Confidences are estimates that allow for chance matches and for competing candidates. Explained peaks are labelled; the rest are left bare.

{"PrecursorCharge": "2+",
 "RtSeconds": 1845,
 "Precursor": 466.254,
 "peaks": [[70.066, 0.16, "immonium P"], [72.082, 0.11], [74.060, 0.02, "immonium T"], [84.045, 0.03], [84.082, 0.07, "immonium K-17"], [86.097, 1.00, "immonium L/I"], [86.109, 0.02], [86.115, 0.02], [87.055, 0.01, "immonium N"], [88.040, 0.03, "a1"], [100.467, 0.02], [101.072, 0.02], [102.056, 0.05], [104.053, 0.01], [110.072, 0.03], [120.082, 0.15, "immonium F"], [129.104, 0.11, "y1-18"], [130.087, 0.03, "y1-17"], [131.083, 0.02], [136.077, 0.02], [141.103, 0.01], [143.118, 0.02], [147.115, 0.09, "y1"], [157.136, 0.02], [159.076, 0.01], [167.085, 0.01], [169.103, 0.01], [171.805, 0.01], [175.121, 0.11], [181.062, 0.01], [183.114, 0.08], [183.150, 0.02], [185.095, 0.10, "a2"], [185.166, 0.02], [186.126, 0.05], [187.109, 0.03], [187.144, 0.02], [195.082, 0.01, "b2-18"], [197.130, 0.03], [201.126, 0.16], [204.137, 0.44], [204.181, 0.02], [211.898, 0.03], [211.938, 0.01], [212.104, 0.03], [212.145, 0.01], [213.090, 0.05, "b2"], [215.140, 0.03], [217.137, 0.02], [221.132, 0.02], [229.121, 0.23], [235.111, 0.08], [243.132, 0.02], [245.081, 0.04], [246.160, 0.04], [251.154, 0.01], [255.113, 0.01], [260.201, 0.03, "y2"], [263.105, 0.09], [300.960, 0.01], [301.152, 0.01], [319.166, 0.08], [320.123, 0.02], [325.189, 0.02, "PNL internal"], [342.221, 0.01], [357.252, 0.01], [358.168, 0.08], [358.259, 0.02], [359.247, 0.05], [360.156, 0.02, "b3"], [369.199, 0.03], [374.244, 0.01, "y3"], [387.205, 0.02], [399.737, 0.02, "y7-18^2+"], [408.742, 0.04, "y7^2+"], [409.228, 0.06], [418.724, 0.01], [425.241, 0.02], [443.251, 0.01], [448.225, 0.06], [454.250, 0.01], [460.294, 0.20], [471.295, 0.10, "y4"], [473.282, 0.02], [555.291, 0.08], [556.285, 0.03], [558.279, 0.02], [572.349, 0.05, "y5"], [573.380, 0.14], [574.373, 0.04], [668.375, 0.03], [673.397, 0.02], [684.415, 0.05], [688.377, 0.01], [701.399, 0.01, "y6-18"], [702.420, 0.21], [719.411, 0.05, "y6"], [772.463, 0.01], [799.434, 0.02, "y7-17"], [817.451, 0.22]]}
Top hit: DPFTPNLK (probable)
Elemental formula: C43H66N10O13 | Monoisotopic mass: 930.4811 Da | Intensity explained: 38% | Bond coverage: 7 of 7 | Protein match: CCR4-NOT transcription complex subunit 1 (CNOT1, A5YKK6) | Position in protein: 2144-2151 | Taxon: Homo sapiens | Neutral mass: 930.493 Da | Specificity: one end was not made by the enzyme

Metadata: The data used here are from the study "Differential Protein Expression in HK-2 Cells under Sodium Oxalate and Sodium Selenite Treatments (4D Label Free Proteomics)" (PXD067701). The analysed material came from Homo sapiens. Digested with trypsin. Fragmentation: HCD; instrument: Q Exactive.